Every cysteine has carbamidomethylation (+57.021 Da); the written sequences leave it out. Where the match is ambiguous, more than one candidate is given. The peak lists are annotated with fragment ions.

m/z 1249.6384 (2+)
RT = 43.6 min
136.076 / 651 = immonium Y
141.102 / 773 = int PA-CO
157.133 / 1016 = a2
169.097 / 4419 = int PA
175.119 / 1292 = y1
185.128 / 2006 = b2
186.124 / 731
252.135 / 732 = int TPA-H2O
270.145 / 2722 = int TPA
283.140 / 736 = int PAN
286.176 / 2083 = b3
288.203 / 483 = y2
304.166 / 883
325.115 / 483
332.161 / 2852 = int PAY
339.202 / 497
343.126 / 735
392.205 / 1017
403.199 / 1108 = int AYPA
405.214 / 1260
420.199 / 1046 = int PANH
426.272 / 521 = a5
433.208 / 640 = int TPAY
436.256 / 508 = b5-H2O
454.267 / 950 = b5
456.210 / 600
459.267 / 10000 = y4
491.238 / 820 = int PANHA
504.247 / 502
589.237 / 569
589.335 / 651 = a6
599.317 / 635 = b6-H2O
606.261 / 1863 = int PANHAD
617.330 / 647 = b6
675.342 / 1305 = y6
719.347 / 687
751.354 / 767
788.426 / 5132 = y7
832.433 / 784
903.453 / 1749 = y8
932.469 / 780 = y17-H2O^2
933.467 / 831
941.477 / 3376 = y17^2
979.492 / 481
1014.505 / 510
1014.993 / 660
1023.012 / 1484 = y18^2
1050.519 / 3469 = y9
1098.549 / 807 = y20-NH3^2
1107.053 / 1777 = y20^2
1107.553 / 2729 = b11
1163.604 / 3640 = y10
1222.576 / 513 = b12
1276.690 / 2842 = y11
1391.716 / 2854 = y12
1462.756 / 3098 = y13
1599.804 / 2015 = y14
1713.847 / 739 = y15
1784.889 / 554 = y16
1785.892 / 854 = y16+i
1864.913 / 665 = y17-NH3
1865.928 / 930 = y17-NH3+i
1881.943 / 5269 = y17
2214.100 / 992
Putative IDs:
1) AITPAYPANHADIIFDITDGNLR (confidence 0.99)
Modifications: none | Chemical formula: C112H172N30O35 | Error: +0.8 ppm | Intensity explained: 87% | Bonds covered: 18 of 22 | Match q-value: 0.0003 | Residues whose order the peaks leave open: A1-I2, P4-A5, T18-D19, G20-N21

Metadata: Proteins were subjected to digestion with trypsin. The spectra were recorded on Q Exactive.